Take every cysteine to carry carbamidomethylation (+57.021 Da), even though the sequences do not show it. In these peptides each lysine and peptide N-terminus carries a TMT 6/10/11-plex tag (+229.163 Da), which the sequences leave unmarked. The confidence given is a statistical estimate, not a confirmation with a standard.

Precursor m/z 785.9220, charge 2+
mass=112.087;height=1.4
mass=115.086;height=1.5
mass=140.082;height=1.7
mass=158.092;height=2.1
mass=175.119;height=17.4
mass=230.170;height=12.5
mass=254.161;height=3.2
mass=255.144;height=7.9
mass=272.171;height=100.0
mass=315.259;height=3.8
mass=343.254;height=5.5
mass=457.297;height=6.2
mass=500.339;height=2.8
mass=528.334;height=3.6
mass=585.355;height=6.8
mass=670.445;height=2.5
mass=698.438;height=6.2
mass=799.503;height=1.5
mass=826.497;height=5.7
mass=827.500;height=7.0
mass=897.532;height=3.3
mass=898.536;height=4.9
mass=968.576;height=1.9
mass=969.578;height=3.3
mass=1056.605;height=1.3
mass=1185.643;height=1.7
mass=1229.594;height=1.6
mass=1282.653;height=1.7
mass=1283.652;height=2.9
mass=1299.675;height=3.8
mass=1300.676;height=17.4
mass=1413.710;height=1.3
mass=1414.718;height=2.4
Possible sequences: {"LNAGLQAASEDPR": "99%"}
Modifications: only the fixed ones; Chemical formula: C63[13C]4H112N19[15N]O23; Theoretical neutral mass: 1569.8314 Da; From protein: Retinol-binding protein 3 (RBP3, P10745); Organism: Homo sapiens
Assignments: imm(R-NH3) = 112.087, y1-NH3 = 158.092, y1 = 175.119, intact tag = 230.170, y2-H2O = 254.161, y2-NH3 = 255.144, y2 = 272.171, a1 = 315.259, b1 = 343.254, b2 = 457.297, a3 = 500.339, b3 = 528.334, b4 = 585.355, a5 = 670.445, b5 = 698.438, b6 = 826.497, b7 = 897.532, b8 = 968.576, b11-NH3 = 1282.653, b11 = 1299.675

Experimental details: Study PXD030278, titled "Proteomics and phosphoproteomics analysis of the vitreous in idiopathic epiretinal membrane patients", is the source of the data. Sample source (organism): Homo sapiens. Conditions of this sample: material: vitreous humor. Protein cleavage by trypsin. Measured on Orbitrap Exploris 480 (HCD).